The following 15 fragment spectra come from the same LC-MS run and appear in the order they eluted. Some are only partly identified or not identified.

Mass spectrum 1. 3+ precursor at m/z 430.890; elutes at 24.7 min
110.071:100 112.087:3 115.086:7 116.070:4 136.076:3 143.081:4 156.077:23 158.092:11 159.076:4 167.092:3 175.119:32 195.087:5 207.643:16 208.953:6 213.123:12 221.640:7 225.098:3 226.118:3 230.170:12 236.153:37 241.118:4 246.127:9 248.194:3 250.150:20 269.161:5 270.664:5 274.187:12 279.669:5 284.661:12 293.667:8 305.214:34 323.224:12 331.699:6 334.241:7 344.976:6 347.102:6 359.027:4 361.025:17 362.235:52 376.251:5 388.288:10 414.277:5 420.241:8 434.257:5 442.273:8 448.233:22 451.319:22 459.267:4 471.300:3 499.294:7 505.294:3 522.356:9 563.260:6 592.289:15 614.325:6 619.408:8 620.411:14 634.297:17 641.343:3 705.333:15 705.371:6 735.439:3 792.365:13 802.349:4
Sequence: (tmtpro)-GHSAADC(cam)IR
Probability correct: 0.99
Could also be: n/a
Modifications: a TMTpro tag on the N-terminus and carbamidomethylation on C7; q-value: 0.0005; Organism: Mus musculus
Assigned peaks: [(175.119, "y1 +R"), (448.233, "y3 +C(cam)I"), (563.260, "y4 +D"), (634.297, "y5 +A"), (705.333, "y6 +A"), (792.365, "y7 +S"), (362.235, "b1 +(tmtpro)-G"), (499.294, "b2 +H"), (250.150, "b2^2"), (293.667, "b3^2 +S"), (158.092, "y1-17"), (284.661, "b3-18^2"), (334.241, "a1"), (471.300, "a2"), (115.086, "int. AA-28"), (143.081, "int. AA"), (159.076, "int. SA"), (225.098, "int. HS"), (347.102, "int. ADC(cam)"), (110.071, "imm. H"), (112.087, "imm. R-17"), (305.214, "cleaved tag")]

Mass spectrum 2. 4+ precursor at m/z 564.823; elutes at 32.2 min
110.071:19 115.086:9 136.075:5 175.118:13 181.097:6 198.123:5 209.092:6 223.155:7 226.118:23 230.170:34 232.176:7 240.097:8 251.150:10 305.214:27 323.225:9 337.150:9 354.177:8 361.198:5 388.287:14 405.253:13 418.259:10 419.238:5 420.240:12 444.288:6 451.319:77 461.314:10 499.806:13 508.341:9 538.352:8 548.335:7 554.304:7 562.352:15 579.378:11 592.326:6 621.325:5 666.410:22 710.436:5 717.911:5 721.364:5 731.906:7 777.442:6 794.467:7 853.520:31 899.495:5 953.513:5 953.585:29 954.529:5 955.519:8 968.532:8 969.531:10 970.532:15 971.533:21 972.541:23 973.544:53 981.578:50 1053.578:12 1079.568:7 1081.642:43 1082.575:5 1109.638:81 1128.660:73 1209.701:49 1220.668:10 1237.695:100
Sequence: (tmtpro)-RPPPTQQQPQQSQK(tmtpro)
Probability correct: 0.99
Could also be: n/a
Modifications: a TMTpro tag on the N-terminus and a TMTpro tag on K14; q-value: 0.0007; Organism: Mus musculus
Assigned peaks: [(451.319, "y1 +K(tmtpro)"), (579.378, "y2 +Q"), (666.410, "y3 +S"), (794.467, "y4 +Q"), (461.314, "b1 +(tmtpro)-R"), (853.520, "b5"), (981.578, "b6 +Q"), (1109.638, "b7 +Q"), (1237.695, "b8 +Q"), (731.906, "b10^2 +PQ"), (562.352, "y2-17"), (777.442, "y4-17"), (418.259, "b5-18^2"), (1220.668, "b8-17"), (953.585, "a6"), (1081.642, "a7"), (1209.701, "a8"), (354.177, "int. QQP"), (305.214, "cleaved tag")]

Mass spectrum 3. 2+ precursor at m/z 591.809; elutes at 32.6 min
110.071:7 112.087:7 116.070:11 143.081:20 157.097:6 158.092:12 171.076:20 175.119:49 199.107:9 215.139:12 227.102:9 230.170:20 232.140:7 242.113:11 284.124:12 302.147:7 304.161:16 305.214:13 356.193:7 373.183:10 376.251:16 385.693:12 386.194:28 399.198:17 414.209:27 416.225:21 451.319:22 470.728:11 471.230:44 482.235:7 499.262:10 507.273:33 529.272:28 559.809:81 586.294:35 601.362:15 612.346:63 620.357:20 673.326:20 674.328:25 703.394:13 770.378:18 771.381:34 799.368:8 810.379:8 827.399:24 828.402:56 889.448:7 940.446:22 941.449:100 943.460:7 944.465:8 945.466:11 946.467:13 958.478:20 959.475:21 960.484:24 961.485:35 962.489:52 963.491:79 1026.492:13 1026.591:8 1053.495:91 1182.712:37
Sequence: (tmtpro)-SDIM(ox)PSGR
Probability correct: 0.90
Could also be: n/a
Modifications: a TMTpro tag on the N-terminus and oxidation on M4; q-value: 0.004; Organism: Mus musculus
Assigned peaks: [(175.119, "y1 +R"), (232.140, "y2 +G"), (416.225, "y4 +PS"), (507.273, "b2 +(tmtpro)-SD"), (620.357, "b3 +I"), (158.092, "y1-17"), (302.147, "y3-17"), (399.198, "y4-17"), (499.262, "y5-64"), (612.346, "y6-64"), (703.394, "b4-64"), (559.809, "prec-64^2"), (112.087, "imm. R-17"), (305.214, "cleaved tag")]

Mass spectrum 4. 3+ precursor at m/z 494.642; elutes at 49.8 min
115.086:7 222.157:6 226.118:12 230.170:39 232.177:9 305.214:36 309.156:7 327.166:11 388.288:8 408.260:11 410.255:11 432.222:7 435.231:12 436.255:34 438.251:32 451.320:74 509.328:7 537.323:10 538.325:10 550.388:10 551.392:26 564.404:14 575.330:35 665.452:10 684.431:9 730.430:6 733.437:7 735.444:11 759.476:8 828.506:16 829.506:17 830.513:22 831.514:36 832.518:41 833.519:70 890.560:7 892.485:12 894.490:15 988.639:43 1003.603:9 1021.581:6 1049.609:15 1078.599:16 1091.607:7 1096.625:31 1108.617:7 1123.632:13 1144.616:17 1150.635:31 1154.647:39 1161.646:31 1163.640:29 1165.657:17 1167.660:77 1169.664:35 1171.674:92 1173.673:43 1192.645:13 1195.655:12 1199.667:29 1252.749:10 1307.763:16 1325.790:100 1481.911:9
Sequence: (tmtpro)-MRPQTLK(tmtpro)
Probability correct: 0.90
Could also be: n/a
Modifications: a TMTpro tag on the N-terminus and a TMTpro tag on K7; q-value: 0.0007; Organism: Mus musculus
Assigned peaks: [(451.320, "y1 +K(tmtpro)"), (564.404, "y2 +L"), (665.452, "y3 +T"), (890.560, "y5 +PQ"), (436.255, "b1 +(tmtpro)-M"), (575.330, "b2-17"), (408.260, "a1"), (1481.911, "prec"), (305.214, "cleaved tag")]

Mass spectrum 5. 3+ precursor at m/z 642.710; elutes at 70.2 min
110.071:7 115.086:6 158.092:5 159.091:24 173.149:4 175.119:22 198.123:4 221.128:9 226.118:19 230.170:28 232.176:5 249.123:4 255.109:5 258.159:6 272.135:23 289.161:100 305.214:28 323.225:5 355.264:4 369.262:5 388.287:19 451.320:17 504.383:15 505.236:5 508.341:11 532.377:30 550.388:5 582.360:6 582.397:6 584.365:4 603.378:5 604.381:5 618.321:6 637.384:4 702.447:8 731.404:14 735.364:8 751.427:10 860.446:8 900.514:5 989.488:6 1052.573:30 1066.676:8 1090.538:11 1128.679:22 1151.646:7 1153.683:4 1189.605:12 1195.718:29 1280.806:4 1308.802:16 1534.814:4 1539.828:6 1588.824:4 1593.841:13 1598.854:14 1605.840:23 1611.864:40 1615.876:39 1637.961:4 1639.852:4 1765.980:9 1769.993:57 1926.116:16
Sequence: (tmtpro)-K(tmtpro)VTEELLTDNR
Probability correct: 0.99
Could also be: n/a
Modifications: a TMTpro tag on the N-terminus and a TMTpro tag on K1; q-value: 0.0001; Organism: Mus musculus
Assigned peaks: [(175.119, "y1 +R"), (289.161, "y2 +N"), (505.236, "y4 +TD"), (618.321, "y5 +L"), (731.404, "y6 +L"), (860.446, "y7 +E"), (989.488, "y8 +E"), (1090.538, "y9 +T"), (1189.605, "y10 +V"), (369.262, "b1^2 +(tmtpro)-K(tmtpro)"), (1066.676, "b4 +VTE"), (1195.718, "b5 +E"), (1308.802, "b6 +L"), (1637.961, "b9 +LTD"), (158.092, "y1-17"), (272.135, "y2-17"), (702.447, "b7-18^2"), (1280.806, "a6"), (1926.116, "prec"), (305.214, "cleaved tag")]

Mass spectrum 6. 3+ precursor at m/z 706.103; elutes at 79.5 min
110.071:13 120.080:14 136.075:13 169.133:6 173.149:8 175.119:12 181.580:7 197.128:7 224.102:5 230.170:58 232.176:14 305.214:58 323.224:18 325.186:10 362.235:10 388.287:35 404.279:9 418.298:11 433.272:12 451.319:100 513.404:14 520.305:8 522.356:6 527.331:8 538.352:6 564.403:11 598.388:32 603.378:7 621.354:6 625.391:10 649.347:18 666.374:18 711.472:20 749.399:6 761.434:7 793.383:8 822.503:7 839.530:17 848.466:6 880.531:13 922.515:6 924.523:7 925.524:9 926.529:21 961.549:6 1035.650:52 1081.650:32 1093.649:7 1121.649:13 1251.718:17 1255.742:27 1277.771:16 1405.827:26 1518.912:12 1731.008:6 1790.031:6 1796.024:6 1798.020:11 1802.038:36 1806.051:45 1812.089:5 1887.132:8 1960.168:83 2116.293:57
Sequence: (tmtpro)-GASEK(tmtpro)PVQLFK(tmtpro)
Probability correct: 0.99
Could also be: n/a
Modifications: a TMTpro tag on the N-terminus, a TMTpro tag on K5 and a TMTpro tag on K11; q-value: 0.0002; Organism: Mus musculus
Assigned peaks: [(451.319, "y1 +K(tmtpro)"), (598.388, "y2 +F"), (711.472, "y3 +L"), (839.530, "y4 +Q"), (1035.650, "y6 +PV"), (362.235, "b1 +(tmtpro)-G"), (433.272, "b2 +A"), (520.305, "b3 +S"), (649.347, "b4 +E"), (1081.650, "b5 +K(tmtpro)"), (1277.771, "b7 +PV"), (1405.827, "b8 +Q"), (1518.912, "b9 +L"), (822.503, "y4-17"), (621.354, "a4"), (2116.293, "prec"), (325.186, "int. PVQ"), (120.080, "imm. F"), (305.214, "cleaved tag")]

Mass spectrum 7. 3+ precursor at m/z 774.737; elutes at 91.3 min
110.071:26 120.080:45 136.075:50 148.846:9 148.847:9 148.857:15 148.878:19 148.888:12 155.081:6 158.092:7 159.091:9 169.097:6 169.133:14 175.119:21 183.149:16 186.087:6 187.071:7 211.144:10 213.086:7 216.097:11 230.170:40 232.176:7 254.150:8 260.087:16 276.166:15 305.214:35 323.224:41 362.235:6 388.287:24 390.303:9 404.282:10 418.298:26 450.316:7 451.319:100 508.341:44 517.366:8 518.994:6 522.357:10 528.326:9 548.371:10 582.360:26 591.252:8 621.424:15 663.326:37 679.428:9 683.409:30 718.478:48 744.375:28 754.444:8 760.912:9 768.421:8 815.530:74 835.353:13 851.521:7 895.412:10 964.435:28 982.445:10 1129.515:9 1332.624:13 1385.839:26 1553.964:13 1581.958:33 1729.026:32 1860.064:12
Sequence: (tmtpro)-QDDMTSFYNTPPLGK(tmtpro)
Probability correct: 0.99
Could also be: n/a
Modifications: a TMTpro tag on the N-terminus and a TMTpro tag on K15; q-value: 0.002; Organism: Mus musculus
Assigned peaks: [(451.319, "y1 +K(tmtpro)"), (508.341, "y2 +G"), (621.424, "y3 +L"), (718.478, "y4 +P"), (815.530, "y5 +P"), (663.326, "b3 +(tmtpro)-QDD"), (895.412, "b5 +MT"), (982.445, "b6 +S"), (1129.515, "b7 +F"), (964.435, "b6-18"), (120.080, "imm. F"), (136.075, "imm. Y"), (305.214, "cleaved tag")]

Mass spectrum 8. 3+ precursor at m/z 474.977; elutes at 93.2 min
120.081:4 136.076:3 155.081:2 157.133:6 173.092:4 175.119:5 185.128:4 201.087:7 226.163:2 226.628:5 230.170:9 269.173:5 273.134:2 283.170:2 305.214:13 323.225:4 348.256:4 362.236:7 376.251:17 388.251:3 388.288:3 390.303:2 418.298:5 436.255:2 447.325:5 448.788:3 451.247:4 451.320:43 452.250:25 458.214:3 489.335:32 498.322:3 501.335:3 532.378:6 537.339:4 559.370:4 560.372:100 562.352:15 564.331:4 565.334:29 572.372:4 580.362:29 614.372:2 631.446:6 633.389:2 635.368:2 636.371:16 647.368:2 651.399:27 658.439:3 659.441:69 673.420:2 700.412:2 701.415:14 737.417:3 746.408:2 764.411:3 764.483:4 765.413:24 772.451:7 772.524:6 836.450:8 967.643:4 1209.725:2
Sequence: (tmtpro)-ALAVLAEK(tmtpro)
Probability correct: 0.99
Could also be: n/a
Modifications: a TMTpro tag on the N-terminus and a TMTpro tag on K8; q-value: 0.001; Organism: Mus musculus
Assigned peaks: [(451.320, "y1 +K(tmtpro)"), (226.163, "y1^2"), (580.362, "y2 +E"), (651.399, "y3 +A"), (764.483, "y4 +L"), (376.251, "b1 +(tmtpro)-A"), (489.335, "b2 +L"), (560.372, "b3 +A"), (659.441, "b4 +V"), (772.524, "b5 +L"), (562.352, "y2-18"), (633.389, "y3-18"), (348.256, "a1"), (532.378, "a3"), (631.446, "a4"), (157.133, "int. LA-28"), (173.092, "int. AE-28"), (185.128, "int. LA"), (201.087, "int. AE"), (305.214, "cleaved tag")]

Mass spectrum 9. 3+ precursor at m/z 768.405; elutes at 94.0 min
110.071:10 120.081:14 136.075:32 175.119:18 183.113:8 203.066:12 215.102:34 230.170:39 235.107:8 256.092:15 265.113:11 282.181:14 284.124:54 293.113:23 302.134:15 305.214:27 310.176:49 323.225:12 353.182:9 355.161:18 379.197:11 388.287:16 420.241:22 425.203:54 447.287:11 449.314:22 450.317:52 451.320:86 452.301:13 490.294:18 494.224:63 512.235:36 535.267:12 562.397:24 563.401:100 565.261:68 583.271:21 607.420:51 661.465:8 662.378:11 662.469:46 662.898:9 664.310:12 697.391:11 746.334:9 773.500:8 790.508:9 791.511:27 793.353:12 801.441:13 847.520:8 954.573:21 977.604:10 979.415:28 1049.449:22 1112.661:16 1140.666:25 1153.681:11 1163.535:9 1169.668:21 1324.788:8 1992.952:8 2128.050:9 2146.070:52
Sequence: (tmtpro)-DDEEADAIYAALDK(tmtpro)R
Probability correct: 0.99
Could also be: n/a
Modifications: a TMTpro tag on the N-terminus and a TMTpro tag on K14; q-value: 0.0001; Organism: Mus musculus
Assigned peaks: [(175.119, "y1 +R"), (607.420, "y2 +K(tmtpro)"), (977.604, "y6"), (1140.666, "y7 +Y"), (1324.788, "y9 +AI"), (662.898, "y9^2"), (420.241, "b1 +(tmtpro)-D"), (535.267, "b2 +D"), (664.310, "b3 +E"), (793.353, "b4 +E"), (979.415, "b6 +AD"), (1163.535, "b8 +AI"), (136.075, "imm. Y"), (305.214, "cleaved tag")]

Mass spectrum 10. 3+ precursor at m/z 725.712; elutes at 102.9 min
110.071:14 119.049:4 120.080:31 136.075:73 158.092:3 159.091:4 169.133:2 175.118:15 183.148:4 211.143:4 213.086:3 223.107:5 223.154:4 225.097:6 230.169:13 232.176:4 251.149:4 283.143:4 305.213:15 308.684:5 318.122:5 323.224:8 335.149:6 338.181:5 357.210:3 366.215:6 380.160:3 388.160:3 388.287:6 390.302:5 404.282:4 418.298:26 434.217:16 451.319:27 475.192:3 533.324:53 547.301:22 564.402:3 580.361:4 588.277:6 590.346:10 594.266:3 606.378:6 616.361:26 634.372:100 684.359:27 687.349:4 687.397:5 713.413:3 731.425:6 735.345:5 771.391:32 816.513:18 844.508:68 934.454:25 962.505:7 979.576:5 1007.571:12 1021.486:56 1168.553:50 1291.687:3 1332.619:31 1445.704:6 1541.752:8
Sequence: (tmtpro)-LDTPLYFSYSHLVC(cam)R
Probability correct: 0.99
Could also be: n/a
Modifications: a TMTpro tag on the N-terminus and carbamidomethylation on C14; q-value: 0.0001; Organism: Mus musculus
Assigned peaks: [(175.118, "y1 +R"), (335.149, "y2 +C(cam)"), (434.217, "y3 +V"), (547.301, "y4 +L"), (684.359, "y5 +H"), (771.391, "y6 +S"), (934.454, "y7 +Y"), (1021.486, "y8 +S"), (1168.553, "y9 +F"), (1541.752, "y12 +PLY"), (418.298, "b1 +(tmtpro)-L"), (533.324, "b2 +D"), (634.372, "b3 +T"), (731.425, "b4 +P"), (844.508, "b5 +L"), (1007.571, "b6 +Y"), (158.092, "y1-17"), (318.122, "y2-17"), (616.361, "b3-18"), (713.413, "b4-18"), (390.302, "a1"), (606.378, "a3"), (816.513, "a5"), (979.576, "a6"), (183.148, "int. PL-28"), (211.143, "int. PL"), (223.154, "int. HL-28"), (225.097, "int. SH"), (251.149, "int. HL"), (338.181, "int. SHL"), (388.160, "int. YSH"), (475.192, "int. SYSH"), (110.071, "imm. H"), (120.080, "imm. F"), (136.075, "imm. Y"), (305.213, "cleaved tag")]

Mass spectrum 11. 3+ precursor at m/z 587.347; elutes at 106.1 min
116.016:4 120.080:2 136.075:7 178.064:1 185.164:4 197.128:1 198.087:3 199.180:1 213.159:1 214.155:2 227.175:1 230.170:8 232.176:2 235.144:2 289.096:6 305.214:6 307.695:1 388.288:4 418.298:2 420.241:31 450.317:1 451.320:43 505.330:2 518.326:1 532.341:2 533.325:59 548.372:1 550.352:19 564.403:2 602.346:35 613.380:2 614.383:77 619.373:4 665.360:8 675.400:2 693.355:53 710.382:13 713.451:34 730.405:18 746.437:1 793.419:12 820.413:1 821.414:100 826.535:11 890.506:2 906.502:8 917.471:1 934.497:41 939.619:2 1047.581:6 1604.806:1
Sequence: (tmtpro)-DLC(cam)QLLVYK(tmtpro)
Probability correct: 0.99
Could also be: n/a
Modifications: a TMTpro tag on the N-terminus, carbamidomethylation on C3 and a TMTpro tag on K9; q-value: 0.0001; Organism: Mus musculus
Assigned peaks: [(451.320, "y1 +K(tmtpro)"), (614.383, "y2 +Y"), (307.695, "y2^2"), (713.451, "y3 +V"), (826.535, "y4 +L"), (939.619, "y5 +L"), (420.241, "b1 +(tmtpro)-D"), (533.325, "b2 +L"), (693.355, "b3 +C(cam)"), (821.414, "b4 +Q"), (934.497, "b5 +L"), (1047.581, "b6 +L"), (917.471, "b5-17"), (505.330, "a2"), (665.360, "a3"), (793.419, "a4"), (906.502, "a5"), (185.164, "int. LV-28"), (199.180, "int. LL-28"), (213.159, "int. LV"), (227.175, "int. LL"), (289.096, "int. C(cam)Q"), (136.075, "imm. Y"), (305.214, "cleaved tag")]

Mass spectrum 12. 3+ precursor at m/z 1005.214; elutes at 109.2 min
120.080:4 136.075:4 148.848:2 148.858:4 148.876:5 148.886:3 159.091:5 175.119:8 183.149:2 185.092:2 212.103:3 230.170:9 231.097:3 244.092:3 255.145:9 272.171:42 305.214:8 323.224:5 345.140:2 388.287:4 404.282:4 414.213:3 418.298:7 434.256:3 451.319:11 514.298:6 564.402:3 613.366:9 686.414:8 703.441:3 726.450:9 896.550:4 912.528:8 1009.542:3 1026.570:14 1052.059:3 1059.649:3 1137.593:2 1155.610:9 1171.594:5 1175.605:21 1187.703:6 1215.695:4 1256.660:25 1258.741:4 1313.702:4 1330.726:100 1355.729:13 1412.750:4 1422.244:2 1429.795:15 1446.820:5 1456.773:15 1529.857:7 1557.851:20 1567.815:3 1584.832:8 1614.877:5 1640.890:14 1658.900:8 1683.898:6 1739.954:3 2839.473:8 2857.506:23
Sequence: (tmtpro)-LREPLSSQDVQTVTENWLVLEPR
Probability correct: 0.99
Could also be: n/a
Modifications: a TMTpro tag on the N-terminus; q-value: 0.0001; Organism: Mus musculus
Assigned peaks: [(175.119, "y1 +R"), (272.171, "y2 +P"), (514.298, "y4 +LE"), (613.366, "y5 +V"), (726.450, "y6 +L"), (912.528, "y7 +W"), (1026.570, "y8 +N"), (1155.610, "y9 +E"), (1256.660, "y10 +T"), (1355.729, "y11 +V"), (1456.773, "y12 +T"), (1584.832, "y13 +Q"), (1683.898, "y14 +V"), (418.298, "b1 +(tmtpro)-L"), (703.441, "b3 +RE"), (1215.695, "b8"), (1330.726, "b9 +D"), (1429.795, "b10 +V"), (1557.851, "b11 +Q"), (1658.900, "b12 +T"), (255.145, "y2-17"), (1009.542, "y8-17"), (1137.593, "y9-18"), (1567.815, "y13-17"), (686.414, "b3-17"), (896.550, "b5-17"), (1313.702, "b9-17"), (1640.890, "b12-18"), (1739.954, "b13-18"), (1187.703, "a8"), (1529.857, "a11"), (231.097, "int. TE"), (244.092, "int. QD"), (345.140, "int. TEN"), (414.213, "int. NWL"), (159.091, "imm. W"), (305.214, "cleaved tag")]

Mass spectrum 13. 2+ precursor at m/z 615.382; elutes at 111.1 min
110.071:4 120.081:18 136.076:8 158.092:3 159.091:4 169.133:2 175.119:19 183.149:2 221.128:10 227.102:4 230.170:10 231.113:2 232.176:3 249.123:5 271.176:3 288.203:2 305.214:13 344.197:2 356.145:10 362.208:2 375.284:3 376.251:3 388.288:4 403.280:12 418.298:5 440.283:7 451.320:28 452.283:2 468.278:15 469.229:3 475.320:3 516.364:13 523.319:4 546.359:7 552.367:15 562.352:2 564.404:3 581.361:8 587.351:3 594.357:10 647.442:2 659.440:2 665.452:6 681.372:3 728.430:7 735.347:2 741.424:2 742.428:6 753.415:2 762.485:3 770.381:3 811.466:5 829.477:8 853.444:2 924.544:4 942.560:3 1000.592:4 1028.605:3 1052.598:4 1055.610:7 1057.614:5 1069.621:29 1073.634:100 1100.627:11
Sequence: (tmtpro)-YLFTLIR
Probability correct: 0.99
Could also be: n/a
Modifications: a TMTpro tag on the N-terminus; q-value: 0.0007; Organism: Mus musculus
Assigned peaks: [(175.119, "y1 +R"), (288.203, "y2 +I"), (762.485, "y6"), (468.278, "b1 +(tmtpro)-Y"), (581.361, "b2 +L"), (728.430, "b3 +F"), (829.477, "b4 +T"), (942.560, "b5 +L"), (158.092, "y1-17"), (271.176, "y2-17"), (811.466, "b4-18"), (924.544, "b5-18"), (440.283, "a1"), (344.197, "int. LFT-18"), (362.208, "int. LFT"), (120.081, "imm. F"), (136.076, "imm. Y"), (305.214, "cleaved tag")]

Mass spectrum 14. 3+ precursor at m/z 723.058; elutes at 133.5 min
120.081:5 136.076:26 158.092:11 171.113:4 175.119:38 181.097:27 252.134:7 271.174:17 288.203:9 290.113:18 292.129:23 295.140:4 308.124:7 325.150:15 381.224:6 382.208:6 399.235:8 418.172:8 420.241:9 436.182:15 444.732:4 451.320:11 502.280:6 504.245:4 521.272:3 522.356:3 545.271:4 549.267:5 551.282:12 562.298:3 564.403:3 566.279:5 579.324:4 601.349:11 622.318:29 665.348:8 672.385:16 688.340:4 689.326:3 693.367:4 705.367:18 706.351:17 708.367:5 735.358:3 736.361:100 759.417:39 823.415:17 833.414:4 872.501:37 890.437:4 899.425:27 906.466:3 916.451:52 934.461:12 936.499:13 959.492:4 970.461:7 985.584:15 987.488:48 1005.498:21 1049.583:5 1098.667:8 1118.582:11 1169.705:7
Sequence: (tmtpro)-DMANPTALLLSAVM(ox)MLR
Probability correct: 0.70
Could also be: (tmtpro)-DMANPTALLLSAVMM(ox)LR (confidence 0.30)
The doubt is over which residue is modified.
Organism: Mus musculus
Assigned peaks (best match): [(175.119, "y1 +R"), (288.203, "y2 +L"), (566.279, "y4 +M(ox)M"), (665.348, "y5 +V"), (823.415, "y7 +SA"), (936.499, "y8 +L"), (1049.583, "y9 +L"), (420.241, "b1 +(tmtpro)-D"), (551.282, "b2 +M"), (622.318, "b3 +A"), (736.361, "b4 +N"), (833.414, "b5 +P"), (934.461, "b6 +T"), (1005.498, "b7 +A"), (1118.582, "b8 +L"), (158.092, "y1-17"), (271.174, "y2-17"), (502.280, "y4-64"), (601.349, "y5-64"), (672.385, "y6-64"), (759.417, "y7-64"), (872.501, "y8-64"), (985.584, "y9-64"), (1098.667, "y10-64"), (1169.705, "y11-64"), (916.451, "b6-18"), (987.488, "b7-18"), (708.367, "a4"), (906.466, "a6"), (171.113, "int. AV")]

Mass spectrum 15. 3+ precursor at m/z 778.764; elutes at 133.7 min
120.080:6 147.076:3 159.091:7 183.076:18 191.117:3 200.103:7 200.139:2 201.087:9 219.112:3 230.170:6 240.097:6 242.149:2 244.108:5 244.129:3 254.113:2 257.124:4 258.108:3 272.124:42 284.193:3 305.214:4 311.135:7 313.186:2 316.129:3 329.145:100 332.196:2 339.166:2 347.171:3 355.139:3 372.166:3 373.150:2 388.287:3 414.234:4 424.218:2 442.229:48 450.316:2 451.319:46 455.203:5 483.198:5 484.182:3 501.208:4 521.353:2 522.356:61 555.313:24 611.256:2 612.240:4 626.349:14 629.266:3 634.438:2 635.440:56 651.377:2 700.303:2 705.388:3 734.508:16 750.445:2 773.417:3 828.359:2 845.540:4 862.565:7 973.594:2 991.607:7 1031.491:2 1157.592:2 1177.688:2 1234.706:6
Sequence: (ac)-SAAGILAFAQQGWEQVLAK(tmtpro)
Probability correct: 0.99
Could also be: n/a
Modifications: acetylation on the N-terminus and a TMTpro tag on K19; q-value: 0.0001; Organism: Mus musculus
Assigned peaks: [(451.319, "y1 +K(tmtpro)"), (522.356, "y2 +A"), (635.440, "y3 +L"), (734.508, "y4 +V"), (862.565, "y5 +Q"), (991.607, "y6 +E"), (1177.688, "y7 +W"), (1234.706, "y8 +G"), (201.087, "b2 +(ac)-SA"), (272.124, "b3 +A"), (329.145, "b4 +G"), (442.229, "b5 +I"), (555.313, "b6 +L"), (626.349, "b7 +A"), (773.417, "b8 +F"), (1157.592, "b12"), (845.540, "y5-17"), (973.594, "y6-18"), (183.076, "b2-18"), (254.113, "b3-18"), (311.135, "b4-18"), (424.218, "b5-18"), (244.129, "a3"), (414.234, "a5"), (191.117, "int. AF-28"), (200.103, "int. AQ"), (219.112, "int. AF"), (240.097, "int. EQ-18"), (242.149, "int. AGI"), (244.108, "int. GW"), (257.124, "int. QQ"), (258.108, "int. EQ"), (313.186, "int. AAGI"), (316.129, "int. WE"), (332.196, "int. LAF"), (347.171, "int. FAQ"), (355.139, "int. GWE-18"), (372.166, "int. QGW"), (373.150, "int. GWE"), (501.208, "int. QGWE"), (120.080, "imm. F"), (159.091, "imm. W"), (305.214, "cleaved tag")]

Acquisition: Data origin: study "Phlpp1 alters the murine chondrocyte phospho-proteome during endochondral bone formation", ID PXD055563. Sample organism: Mus musculus. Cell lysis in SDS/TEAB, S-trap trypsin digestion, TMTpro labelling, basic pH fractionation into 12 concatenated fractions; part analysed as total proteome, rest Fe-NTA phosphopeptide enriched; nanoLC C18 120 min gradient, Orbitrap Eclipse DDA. Experimental condition: material: chondrocytes; extract: total protein (unenriched); fraction: 04. Digestion enzyme: trypsin.